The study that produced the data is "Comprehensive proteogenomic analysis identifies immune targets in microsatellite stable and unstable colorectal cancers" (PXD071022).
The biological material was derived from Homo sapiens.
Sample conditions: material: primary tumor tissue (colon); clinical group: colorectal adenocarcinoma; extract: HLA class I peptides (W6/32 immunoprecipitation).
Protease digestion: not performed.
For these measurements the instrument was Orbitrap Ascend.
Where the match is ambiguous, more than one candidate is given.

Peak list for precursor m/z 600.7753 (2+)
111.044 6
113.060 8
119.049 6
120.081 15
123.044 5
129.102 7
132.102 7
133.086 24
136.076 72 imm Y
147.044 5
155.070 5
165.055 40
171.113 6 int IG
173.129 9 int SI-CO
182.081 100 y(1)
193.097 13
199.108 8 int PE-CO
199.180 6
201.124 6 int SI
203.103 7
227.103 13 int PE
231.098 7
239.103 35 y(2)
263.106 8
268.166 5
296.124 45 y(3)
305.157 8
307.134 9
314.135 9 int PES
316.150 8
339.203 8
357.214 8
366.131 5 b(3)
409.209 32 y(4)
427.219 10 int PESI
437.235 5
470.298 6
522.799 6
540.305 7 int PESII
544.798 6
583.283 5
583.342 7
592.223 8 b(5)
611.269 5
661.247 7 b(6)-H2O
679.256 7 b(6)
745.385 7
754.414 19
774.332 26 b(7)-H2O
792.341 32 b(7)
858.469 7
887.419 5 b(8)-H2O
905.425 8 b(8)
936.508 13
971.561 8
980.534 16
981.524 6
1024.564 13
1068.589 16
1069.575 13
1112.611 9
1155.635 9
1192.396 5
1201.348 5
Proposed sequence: YSDPESIIGGY, 99%
Molecular formula: C54H77N11O20 | Calculated mass: 1199.5346 Da | Share of listed intensity explained: 53% | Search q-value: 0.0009 | Organism: Homo sapiens | Precursor neutral mass: 1199.536 Da | Residues the ladder does not order: Y1-D3, P4-E5